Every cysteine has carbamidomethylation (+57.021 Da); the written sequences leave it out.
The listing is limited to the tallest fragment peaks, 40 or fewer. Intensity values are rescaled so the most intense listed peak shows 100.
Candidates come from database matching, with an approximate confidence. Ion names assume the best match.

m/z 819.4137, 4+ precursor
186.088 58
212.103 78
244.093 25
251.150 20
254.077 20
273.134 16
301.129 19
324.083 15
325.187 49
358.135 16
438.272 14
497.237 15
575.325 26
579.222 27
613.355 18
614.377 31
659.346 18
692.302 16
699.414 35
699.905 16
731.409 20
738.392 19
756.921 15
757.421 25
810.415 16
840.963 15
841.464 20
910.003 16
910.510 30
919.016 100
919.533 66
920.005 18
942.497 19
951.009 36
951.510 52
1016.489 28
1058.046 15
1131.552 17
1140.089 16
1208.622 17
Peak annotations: 614.377 = y11 2+ | 731.409 = y13 2+ | 951.009 = y17 2+ | 186.088 = b2 | 358.135 = b4 | 699.414 = y13-CH4SO 2+ | 919.016 = y17-CH4SO 2+ | 942.497 = y17-NH3 2+ | 951.510 = y17 2+ isotope
Possible identities:
- NAGDPNILHYYDPNIDSM(+15.99)PAAPPRRPIPR with an M+1 precursor (55%)
- something else (45%)

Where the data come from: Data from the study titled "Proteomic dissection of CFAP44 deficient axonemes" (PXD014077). Organism of origin: Leishmania mexicana MHOM/GT/2001/U1103. The sample: strain: MHOM/GT/2001/U1103 Cas9 T7; material: flagellar skeletons (axonemes) of promastigotes; genotype: parental (Cas9 T7); extract: detergent- and salt-insoluble flagellar skeleton fraction. Cleavage enzyme: trypsin. These are HCD spectra acquired on Q Exactive.